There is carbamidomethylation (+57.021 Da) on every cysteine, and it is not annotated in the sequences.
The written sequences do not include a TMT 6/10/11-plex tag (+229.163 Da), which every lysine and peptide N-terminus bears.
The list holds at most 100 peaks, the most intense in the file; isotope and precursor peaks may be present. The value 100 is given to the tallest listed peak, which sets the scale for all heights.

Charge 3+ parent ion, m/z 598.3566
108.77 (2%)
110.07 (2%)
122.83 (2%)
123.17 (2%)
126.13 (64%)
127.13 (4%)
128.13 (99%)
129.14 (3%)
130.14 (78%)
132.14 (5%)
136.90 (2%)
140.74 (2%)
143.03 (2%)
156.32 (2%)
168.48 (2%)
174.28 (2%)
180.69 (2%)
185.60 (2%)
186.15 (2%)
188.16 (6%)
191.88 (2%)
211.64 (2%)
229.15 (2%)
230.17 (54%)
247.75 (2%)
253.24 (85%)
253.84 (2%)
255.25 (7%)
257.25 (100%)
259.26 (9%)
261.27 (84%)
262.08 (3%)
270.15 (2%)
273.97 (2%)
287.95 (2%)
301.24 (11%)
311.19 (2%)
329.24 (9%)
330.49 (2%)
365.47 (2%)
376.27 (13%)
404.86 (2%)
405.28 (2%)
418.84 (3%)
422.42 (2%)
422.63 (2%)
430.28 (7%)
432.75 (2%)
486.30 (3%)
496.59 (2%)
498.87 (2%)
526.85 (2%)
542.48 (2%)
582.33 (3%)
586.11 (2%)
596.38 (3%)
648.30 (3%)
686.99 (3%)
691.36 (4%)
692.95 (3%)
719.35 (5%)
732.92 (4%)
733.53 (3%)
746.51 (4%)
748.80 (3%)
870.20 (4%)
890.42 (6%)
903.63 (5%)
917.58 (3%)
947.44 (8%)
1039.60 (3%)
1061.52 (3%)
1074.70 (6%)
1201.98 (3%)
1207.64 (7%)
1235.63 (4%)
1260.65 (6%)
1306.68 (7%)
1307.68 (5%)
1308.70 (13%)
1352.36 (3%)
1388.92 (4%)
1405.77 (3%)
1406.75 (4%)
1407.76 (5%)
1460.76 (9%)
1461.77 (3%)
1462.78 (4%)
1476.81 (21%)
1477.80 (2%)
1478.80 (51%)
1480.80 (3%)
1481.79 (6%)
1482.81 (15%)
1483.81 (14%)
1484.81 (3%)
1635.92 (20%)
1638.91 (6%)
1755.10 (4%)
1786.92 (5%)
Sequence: VTCEGNGLKK (confidence 0.90)
Mods: only the fixed ones; Theoretical neutral mass: 1792.0485 Da; Precursor error: -0.3 ppm; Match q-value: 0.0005; Source protein: Calponin-homology (CH) domain-containing protein (MGAL_10B092334B, A0A8B6CEG0); Location: 2643-2652; Taxon: Mytilus galloprovincialis; Order not shown by the fragments: C3-E4, G5-N6
Peaks accounted for: 376.27 = y1, 733.53 = y2, 903.63 = y4, 1074.70 = y6, 732.92 = y9^2, 329.24 = b1, 430.28 = b2, 719.35 = b4, 890.42 = b6, 947.44 = b7, 301.24 = a1, 691.36 = a4, 230.17 = cleaved tag, 126.13 = reporter ion, 127.13 = reporter ion, 128.13 = reporter ion, 129.14 = reporter ion, 130.14 = reporter ion

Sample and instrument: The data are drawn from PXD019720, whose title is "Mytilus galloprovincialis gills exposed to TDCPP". The sample under study is from Mytilus galloprovincialis. Sample details: run type: fraction series; material: gills; mixed conditions: control, solvent control (acetone) and TDCPP 10 µg/L at 7 and 28 days; extract: high pH reversed-phase peptide fraction; fraction: fraction 6. Cleaved with trypsin. The peptides were measured on LTQ Orbitrap Elite.